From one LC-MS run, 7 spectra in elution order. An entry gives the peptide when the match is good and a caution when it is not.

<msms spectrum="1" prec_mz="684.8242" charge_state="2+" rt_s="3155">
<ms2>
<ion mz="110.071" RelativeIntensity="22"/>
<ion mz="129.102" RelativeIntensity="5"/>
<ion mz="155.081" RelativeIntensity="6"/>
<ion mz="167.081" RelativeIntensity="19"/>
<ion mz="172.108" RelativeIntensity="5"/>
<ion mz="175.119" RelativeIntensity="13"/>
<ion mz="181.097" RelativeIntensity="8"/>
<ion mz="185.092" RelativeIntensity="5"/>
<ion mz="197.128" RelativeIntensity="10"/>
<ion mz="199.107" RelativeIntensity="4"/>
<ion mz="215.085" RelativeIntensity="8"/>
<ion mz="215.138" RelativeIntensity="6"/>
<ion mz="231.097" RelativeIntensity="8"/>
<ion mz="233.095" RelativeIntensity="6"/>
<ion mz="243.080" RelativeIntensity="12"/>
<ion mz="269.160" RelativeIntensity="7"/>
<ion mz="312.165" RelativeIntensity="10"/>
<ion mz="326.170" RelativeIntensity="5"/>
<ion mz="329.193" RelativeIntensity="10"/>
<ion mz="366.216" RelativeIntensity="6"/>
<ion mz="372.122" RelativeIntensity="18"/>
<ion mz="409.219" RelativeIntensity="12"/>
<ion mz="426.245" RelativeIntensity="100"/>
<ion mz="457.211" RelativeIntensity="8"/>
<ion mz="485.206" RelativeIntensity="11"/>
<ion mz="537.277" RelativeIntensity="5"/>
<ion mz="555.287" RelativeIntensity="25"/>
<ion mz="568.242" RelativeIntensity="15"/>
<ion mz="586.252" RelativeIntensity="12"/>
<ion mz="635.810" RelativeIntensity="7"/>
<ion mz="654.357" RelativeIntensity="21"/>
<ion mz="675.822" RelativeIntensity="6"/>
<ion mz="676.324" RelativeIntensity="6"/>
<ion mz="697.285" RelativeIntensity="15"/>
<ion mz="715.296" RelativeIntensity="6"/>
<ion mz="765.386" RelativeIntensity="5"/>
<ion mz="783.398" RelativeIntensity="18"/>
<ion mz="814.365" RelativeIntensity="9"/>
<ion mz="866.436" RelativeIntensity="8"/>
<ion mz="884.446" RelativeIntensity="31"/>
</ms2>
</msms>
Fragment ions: y1 175.119, y3 329.193, y4 426.245, y5 555.287, y6 654.357, y7 783.398, y8 884.446, b3 372.122, b4 485.206, b5 586.252, b6 715.296, b7 814.365, y3-NH3 312.165, y4-NH3 409.219, y5-H2O 537.277, y7-H2O 765.386, y8-H2O 866.436, b2-H2O 243.080, b5-H2O 568.242, b6-H2O 697.285, a2 233.095, a4 457.211, prec-H2O(2+) 675.822, internal-PG 155.081, internal-IT-H2O 197.128, internal-IT 215.138, internal-TE 231.097, internal-E(-18.01)IT 326.170, prec-H2O(2+) iso1 676.324
Peptide: EME(-18.01)ITEVEPPGR (50%) or E(-18.01)MEITEVEPPGR (35%) or EMEIT(-18.01)EVEPPGR (5%)

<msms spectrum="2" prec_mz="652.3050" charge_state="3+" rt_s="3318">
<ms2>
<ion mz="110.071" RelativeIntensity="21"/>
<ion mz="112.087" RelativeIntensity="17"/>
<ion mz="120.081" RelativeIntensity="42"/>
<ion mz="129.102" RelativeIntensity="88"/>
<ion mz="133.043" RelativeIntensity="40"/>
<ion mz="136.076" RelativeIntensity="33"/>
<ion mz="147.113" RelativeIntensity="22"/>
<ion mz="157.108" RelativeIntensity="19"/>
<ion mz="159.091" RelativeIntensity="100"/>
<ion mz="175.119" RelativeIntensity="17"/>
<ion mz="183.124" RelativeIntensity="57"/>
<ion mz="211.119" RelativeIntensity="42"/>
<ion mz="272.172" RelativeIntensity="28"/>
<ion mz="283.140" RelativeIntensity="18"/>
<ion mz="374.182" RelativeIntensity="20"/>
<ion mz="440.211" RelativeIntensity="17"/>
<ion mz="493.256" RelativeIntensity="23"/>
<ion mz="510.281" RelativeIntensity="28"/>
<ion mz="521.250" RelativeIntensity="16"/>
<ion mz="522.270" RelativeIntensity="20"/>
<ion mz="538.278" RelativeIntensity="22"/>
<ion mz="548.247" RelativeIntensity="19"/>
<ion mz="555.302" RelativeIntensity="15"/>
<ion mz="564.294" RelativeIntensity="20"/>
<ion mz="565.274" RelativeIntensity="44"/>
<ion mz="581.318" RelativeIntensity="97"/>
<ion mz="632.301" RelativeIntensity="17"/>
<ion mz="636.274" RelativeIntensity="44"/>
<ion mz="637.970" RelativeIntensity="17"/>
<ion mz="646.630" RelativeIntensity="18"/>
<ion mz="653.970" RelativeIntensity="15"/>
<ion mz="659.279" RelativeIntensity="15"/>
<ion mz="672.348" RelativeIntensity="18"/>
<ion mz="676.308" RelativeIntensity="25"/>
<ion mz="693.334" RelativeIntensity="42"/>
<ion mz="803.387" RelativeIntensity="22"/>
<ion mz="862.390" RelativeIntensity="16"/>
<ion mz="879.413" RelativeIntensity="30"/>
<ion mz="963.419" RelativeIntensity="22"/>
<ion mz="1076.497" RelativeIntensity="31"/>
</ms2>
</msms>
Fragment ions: y1 147.113, y4 565.274, y4(2+) 283.140, y5 693.334, y6 879.413, y6(2+) 440.211, b6 672.348, b7 803.387, b8 963.419, b9 1076.497, y1-H2O 129.102, y4-NH3 548.247, y5-NH3 676.308, y6-NH3 862.390, prec-NH3(3+) 646.630, F immonium 120.081, C(cam) immonium 133.043, W immonium 159.091
Peptide: KPGQNFMC(+57.02)LWQSC(+57.02)K(+43.01)K (85%) or other (15%)

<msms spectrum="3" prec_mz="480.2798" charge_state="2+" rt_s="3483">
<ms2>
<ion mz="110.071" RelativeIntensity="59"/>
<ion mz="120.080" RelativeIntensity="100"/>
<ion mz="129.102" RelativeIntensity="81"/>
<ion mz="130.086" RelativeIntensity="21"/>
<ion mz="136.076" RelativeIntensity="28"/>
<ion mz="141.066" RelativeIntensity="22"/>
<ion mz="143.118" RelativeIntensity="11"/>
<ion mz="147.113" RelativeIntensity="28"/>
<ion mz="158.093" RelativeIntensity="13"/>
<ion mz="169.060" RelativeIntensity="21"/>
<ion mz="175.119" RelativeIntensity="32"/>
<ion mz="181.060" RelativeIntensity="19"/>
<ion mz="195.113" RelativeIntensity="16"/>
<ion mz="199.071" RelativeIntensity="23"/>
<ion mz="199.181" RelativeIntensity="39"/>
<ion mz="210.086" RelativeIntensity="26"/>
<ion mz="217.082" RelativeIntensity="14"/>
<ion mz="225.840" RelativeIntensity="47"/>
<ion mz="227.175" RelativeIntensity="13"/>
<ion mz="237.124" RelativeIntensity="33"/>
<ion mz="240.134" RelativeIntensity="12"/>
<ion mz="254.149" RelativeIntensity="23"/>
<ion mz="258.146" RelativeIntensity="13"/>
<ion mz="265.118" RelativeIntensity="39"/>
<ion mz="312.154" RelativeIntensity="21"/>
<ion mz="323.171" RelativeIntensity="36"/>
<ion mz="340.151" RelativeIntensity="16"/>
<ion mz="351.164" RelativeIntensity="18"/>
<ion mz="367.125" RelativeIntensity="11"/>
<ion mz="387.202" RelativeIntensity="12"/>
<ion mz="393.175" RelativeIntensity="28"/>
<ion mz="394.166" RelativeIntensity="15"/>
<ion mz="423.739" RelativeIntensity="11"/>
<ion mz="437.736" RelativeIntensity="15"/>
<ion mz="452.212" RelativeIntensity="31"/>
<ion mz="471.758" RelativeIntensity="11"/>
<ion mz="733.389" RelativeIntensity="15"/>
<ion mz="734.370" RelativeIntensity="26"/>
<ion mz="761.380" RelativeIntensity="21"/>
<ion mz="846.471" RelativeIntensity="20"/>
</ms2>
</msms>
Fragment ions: y1 147.113, y6 733.389, y7 846.471, y7(2+) 423.739, b2 227.175, y1-H2O 129.102, y1-NH3 130.086, y2-NH3 258.146, a2 199.181, internal-IS(-18.01)E 312.154, F immonium 120.080
Peptide: LIS(-18.01)ELFQK (15%) or LISE(-18.01)LFQK (15%) or other (70%)

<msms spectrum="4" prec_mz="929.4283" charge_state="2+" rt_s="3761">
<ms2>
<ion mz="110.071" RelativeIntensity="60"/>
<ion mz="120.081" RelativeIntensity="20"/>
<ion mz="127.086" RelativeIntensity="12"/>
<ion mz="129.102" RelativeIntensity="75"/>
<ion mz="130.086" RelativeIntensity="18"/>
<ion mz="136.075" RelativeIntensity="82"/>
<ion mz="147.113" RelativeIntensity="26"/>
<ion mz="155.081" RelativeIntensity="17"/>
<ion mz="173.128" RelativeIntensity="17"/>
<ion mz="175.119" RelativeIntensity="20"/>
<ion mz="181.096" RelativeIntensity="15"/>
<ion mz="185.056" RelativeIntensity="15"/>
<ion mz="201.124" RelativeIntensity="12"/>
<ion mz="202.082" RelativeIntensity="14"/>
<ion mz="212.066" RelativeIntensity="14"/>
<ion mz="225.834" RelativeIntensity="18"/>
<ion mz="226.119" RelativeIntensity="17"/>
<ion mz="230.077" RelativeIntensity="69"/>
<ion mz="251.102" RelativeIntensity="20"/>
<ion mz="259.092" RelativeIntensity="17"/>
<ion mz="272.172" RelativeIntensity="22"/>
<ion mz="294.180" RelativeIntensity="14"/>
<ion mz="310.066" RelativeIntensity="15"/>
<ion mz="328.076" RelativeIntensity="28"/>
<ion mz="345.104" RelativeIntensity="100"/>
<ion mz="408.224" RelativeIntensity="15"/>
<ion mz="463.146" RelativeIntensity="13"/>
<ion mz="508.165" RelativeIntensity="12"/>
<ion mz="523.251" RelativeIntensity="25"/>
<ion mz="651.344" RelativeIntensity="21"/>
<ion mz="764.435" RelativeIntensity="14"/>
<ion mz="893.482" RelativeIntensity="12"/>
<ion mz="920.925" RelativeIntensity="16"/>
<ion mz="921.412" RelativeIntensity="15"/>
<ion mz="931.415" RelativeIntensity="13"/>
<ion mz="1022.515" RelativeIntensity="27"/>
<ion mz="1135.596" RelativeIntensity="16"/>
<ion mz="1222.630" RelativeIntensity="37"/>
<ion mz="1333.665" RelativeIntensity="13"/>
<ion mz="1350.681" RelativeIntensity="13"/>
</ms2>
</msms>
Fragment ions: y1 147.113, y2 294.180, y3 408.224, y4 523.251, y5 651.344, y6 764.435, y8 1022.515, y9 1135.596, y10 1222.630, y11 1350.681, b2 230.077, b3 345.104, b4 508.165, y1-H2O 129.102, y1-NH3 130.086, y11-NH3 1333.665, b2-H2O 212.066, b3-NH3 328.076, a2 202.082, internal-SI-CO 173.128, internal-SI 201.124, internal-EE 259.092, F immonium 120.081, Y immonium 136.075
Peptide: NN(+0.98)DYQSIEELKDNFK (65%) or N(+0.98)NDYQSIEELKDNFK (30%)

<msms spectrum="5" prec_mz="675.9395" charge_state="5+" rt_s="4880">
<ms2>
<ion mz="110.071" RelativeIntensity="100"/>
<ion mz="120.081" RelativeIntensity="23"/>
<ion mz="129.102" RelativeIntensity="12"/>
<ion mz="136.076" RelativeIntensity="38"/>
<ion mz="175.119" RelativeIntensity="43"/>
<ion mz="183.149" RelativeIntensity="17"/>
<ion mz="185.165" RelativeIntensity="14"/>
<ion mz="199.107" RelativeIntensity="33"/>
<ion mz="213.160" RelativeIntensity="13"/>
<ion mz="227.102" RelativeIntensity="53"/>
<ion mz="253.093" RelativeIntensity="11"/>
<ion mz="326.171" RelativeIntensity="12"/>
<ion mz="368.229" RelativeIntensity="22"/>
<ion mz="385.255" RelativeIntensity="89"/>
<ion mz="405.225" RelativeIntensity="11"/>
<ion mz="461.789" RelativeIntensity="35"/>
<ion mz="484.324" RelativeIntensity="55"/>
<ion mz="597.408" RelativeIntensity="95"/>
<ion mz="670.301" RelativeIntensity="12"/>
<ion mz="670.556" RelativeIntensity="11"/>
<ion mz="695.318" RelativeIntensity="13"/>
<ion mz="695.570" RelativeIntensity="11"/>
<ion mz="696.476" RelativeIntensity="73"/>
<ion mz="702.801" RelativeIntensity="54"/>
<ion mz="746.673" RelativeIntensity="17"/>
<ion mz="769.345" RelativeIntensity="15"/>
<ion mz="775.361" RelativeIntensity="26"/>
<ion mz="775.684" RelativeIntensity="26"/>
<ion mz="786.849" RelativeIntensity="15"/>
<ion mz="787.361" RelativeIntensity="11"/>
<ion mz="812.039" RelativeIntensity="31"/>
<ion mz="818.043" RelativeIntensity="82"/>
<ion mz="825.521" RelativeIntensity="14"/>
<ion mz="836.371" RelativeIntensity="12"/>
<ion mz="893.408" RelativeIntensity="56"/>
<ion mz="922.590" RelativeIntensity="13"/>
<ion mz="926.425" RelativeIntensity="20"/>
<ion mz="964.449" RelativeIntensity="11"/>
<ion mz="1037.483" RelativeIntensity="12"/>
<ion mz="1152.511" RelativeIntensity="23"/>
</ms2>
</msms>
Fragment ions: y1 175.119, y3 385.255, y4 484.324, y5 597.408, y6 696.476, y7 825.521, y8(2+) 461.789, b3 405.225, b8 1037.483, b9 1152.511, b11(2+) 702.801, b13(2+) 786.849, b21(3+) 818.043, b23(3+) 893.408, b24(3+) 926.425, y3-NH3 368.229, internal-VI-CO 185.165, internal-PE-CO 199.107, internal-VI 213.160, internal-PE 227.102, internal-DH 253.093, internal-PEV 326.171, H immonium 110.071, F immonium 120.081
Peptide: RTFPLC(+57.02)FDDHDPAVIHEN(+0.98)ASQPEVLVPIR with an M+2 precursor (45%) or RTFPLC(+57.02)FDDHDPAVIHENASQPEVLVPIR with an M+3 precursor (35%) or RTFPLC(+57.02)FDDHDPAVIHENASQ(+0.98)PEVLVPIR with an M+2 precursor (5%)

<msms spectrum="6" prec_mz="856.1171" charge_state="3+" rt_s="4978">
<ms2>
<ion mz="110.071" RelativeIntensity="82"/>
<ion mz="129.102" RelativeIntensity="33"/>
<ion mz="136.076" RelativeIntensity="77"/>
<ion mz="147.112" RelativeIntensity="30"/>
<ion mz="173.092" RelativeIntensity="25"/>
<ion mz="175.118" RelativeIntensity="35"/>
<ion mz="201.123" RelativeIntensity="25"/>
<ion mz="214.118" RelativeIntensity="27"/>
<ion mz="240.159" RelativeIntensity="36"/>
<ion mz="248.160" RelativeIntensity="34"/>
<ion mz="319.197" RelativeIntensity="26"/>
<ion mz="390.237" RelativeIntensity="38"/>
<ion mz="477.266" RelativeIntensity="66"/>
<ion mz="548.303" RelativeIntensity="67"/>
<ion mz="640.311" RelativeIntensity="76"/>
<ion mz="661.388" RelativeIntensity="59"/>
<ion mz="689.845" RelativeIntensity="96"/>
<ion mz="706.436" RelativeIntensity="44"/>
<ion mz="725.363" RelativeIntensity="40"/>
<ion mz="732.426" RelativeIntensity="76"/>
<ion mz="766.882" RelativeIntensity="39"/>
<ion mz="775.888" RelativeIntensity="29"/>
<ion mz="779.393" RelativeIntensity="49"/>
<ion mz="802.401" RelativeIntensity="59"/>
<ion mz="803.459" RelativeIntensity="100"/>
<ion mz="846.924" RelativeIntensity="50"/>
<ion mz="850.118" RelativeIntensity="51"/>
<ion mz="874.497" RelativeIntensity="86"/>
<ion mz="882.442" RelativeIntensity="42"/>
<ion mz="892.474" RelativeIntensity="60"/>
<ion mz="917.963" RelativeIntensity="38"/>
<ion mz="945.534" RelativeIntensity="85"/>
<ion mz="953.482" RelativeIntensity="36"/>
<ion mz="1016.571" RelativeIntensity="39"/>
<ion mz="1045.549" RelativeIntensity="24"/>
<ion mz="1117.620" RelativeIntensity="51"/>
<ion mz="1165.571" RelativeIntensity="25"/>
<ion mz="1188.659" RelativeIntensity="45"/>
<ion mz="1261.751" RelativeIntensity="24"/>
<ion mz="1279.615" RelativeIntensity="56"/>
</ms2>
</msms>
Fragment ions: y1 147.112, y2 248.160, y3 319.197, y4 390.237, y5 477.266, y6 548.303, y7 661.388, y8 732.426, y9 803.459, y10 874.497, y11 945.534, y12 1016.571, y13 1117.620, y14 1188.659, b6 779.393, b7 892.474, b10 1165.571, b11 1279.615, b11(2+) 640.311, b12(2+) 689.845, b13(2+) 725.363, b14(2+) 775.888, b16(2+) 846.924, b17(2+) 882.442, b18(2+) 917.963, b19(2+) 953.482, b21(2+) 1045.549, y1-H2O 129.102, b14-H2O(2+) 766.882, b15-H2O(2+) 802.401, prec-H2O(3+) 850.118, internal-AT 173.092, internal-IS 201.123, internal-NV 214.118, H immonium 110.071
Peptide: KK(+27.99)VEHEISEGNVATAAAAALASAATK (65%) or (+27.99)-KKVEHEISEGNVATAAAAALASAATK (10%) or KKVEHEIS(+27.99)EGNVATAAAAALASAATK (5%) or other (20%)

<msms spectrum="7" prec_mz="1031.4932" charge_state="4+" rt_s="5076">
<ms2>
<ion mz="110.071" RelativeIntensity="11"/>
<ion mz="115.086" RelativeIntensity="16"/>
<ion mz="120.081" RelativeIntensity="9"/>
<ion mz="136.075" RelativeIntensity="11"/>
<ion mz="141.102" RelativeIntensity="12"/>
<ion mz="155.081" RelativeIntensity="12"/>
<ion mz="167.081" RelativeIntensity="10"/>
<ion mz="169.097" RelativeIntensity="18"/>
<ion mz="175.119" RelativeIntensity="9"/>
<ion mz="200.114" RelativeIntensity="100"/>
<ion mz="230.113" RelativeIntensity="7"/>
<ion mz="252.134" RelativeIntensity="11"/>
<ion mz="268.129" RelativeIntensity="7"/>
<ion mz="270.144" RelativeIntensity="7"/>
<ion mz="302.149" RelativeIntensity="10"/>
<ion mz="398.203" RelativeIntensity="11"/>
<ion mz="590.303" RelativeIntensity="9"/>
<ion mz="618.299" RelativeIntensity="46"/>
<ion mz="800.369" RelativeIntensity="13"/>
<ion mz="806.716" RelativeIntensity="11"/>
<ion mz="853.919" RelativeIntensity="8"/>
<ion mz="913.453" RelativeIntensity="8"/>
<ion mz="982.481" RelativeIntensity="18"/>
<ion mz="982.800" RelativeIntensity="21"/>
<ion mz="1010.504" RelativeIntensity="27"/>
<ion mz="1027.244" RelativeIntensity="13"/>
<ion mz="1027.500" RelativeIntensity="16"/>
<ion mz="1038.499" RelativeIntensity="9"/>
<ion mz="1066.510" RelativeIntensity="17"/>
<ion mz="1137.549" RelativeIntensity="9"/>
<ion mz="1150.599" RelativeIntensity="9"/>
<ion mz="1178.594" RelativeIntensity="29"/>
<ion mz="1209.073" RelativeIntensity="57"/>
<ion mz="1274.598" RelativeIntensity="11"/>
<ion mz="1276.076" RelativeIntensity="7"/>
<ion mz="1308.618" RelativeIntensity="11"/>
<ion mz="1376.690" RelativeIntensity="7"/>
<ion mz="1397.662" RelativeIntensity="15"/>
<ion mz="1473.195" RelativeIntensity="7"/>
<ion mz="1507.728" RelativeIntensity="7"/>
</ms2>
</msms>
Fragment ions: y1 175.119, y6 800.369, y7 913.453, y9 1137.549, y11 1397.662, y18(2+) 1066.510, y21(2+) 1209.073, y22(2+) 1274.598, y26(2+) 1473.195, y28(3+) 1038.499, y36(3+) 1308.618, b1 200.114, b5 618.299, b9 1010.504, b11 1178.594, b16(2+) 853.919, a5 590.303, a11 1150.599, prec-NH3(4+) 1027.244, internal-AP-CO 141.102, internal-PG 155.081, internal-AP 169.097, internal-TQ 230.113, internal-TPA-H2O 252.134, internal-TPA 270.144, internal-PGF 302.149, internal-PATQ 398.203, H immonium 110.071, F immonium 120.081, Y immonium 136.075, prec-NH3(4+) iso1 1027.500
Peptide: (+43.01)-RPSYAPPPTPAPATQMPSTPGFVGYNPYSHLAYNNYR (35%) or other (65%)

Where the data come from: The analysed material came from Homo sapiens. Structural study of the recombinant 13-subunit human PBAF chromatin remodeling complex bound to an in vitro acetylated nucleosome in the ADP-BeF3 state. Cross-linking mass spectrometry of the PBAF-nucleosome complex supported cryo-EM model building; the three runs are repeat injections of one cross-linked sample. Recorded for this sample: strain: Expi293F; material: purified recombinant PBAF complex bound to acetylated nucleosome; treatment: DSS cross-linking with ADP-BeF3. Protease: trypsin. Peptides were fragmented with HCD and the spectra were recorded on Q Exactive.